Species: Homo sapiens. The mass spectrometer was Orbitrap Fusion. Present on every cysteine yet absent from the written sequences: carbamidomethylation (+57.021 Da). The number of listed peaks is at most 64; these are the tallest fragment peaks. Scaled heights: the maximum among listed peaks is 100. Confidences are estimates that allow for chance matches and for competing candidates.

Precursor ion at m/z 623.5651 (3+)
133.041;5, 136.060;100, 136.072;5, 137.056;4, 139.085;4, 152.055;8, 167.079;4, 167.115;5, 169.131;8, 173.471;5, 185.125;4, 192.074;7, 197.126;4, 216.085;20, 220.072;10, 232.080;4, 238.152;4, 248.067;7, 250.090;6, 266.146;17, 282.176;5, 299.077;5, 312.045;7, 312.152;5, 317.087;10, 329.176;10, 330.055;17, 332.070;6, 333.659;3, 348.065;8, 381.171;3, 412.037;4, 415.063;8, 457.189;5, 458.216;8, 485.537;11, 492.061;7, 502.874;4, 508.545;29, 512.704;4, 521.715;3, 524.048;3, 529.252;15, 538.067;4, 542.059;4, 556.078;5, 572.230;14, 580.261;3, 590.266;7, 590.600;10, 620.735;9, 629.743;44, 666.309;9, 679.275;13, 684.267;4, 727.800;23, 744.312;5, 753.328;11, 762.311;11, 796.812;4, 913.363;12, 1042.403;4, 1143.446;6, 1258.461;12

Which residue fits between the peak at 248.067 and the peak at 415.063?
The residue matching the gap of 166.996 is serine (S) with phosphorylation, residue mass 166.998.

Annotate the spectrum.
185.13 (y1 +R[Label:13C(6)15N(4)]) | 329.18 (y3 +GS) | 458.22 (y4 +E) | 529.25 (y5 +A) | 666.31 (y6 +H) | 333.66 (y6^2+) | 753.33 (y7 +S) | 913.36 (y8 +C) | 457.19 (y8^2+) | 1042.40 (y9 +E) | 521.72 (y9^2+) | 1143.45 (y10 +T) | 572.23 (y10^2+) | 1258.46 (y11 +D) | 629.74 (y11^2+) | 679.28 (y12^2+ +V) | 727.80 (y13^2+ +P) | 485.54 (y13^3+) | 248.07 (b2 +CS) | 415.06 (b3 +S[Phospho]) | 167.12 (y1-18) | 312.15 (y3-17) | 512.70 (y9-18^2+) | 620.74 (y11-18^2+) | 762.31 (y14-98^2+) | 317.09 (b3-98) | 133.04 (a1) | 220.07 (a2) | 169.13 (int PV-28) | 197.13 (int PV)

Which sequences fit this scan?
CSS[Phospho]PVDTECSHAEGSR[Label:13C(6)15N(4)] (confidence 0.98)